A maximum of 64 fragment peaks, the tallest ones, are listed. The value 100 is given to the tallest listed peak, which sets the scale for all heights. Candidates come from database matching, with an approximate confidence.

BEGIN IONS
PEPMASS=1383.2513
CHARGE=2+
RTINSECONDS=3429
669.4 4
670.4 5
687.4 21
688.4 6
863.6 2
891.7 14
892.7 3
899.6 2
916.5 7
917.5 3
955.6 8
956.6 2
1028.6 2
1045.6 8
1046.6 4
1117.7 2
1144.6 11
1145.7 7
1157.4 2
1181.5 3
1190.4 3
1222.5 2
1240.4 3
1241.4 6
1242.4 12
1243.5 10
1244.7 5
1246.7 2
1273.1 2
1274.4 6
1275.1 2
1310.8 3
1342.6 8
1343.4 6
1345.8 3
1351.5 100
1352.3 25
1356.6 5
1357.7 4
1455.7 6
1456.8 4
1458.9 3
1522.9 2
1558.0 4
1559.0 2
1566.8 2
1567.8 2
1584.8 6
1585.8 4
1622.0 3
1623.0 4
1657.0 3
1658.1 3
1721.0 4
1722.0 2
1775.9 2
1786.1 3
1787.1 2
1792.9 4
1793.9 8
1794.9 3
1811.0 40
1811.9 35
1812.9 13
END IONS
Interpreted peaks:
mz,ion
687.4,y6
916.5,y8 +ND
1045.6,y9 +E
1144.6,y10 +V
1455.7,y13 +VLV
1584.8,y14 +E
1811.0,y16 +PE
955.6,b3 +(itraq8)-M(ox)AK(itraq8)
1310.8,b6 +PEE
1522.9,b8 +VL
1622.0,b9 +V
1721.0,b10 +V
669.4,y6-H2O
670.4,y6-NH3
1566.8,y14-H2O
1792.9,y16-H2O
1793.9,y16-NH3
688.4,y6 iso1
917.5,y8 iso1
956.6,b3 iso1
1046.6,y9 iso1
1145.7,y10 iso1
1456.8,y13 iso1
1585.8,y14 iso1
1623.0,b9 iso1
1722.0,b10 iso1
1794.9,y16-NH3 iso1
1811.9,y16 iso1
Candidate: (itraq8)-M(ox)AK(itraq8)PEEVLVVENDQGEVVR (99%)
Formula: C105[13C]14H201N31[15N]2O39S
Theoretical neutral mass: 2764.4891 Da
Precursor error: -0.4 ppm
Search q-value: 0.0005
Measured neutral mass: 2764.488 Da

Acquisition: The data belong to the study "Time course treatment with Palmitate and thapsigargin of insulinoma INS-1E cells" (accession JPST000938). The sample under study is from Rattus rattus. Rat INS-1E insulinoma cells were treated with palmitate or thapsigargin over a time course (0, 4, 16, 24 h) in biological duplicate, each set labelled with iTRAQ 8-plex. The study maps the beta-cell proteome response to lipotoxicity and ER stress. For digestion, trypsin was used. Spectra from LTQ Orbitrap Velos, fragmentation method CID. Fragment m/z values are accurate only to about 0.5.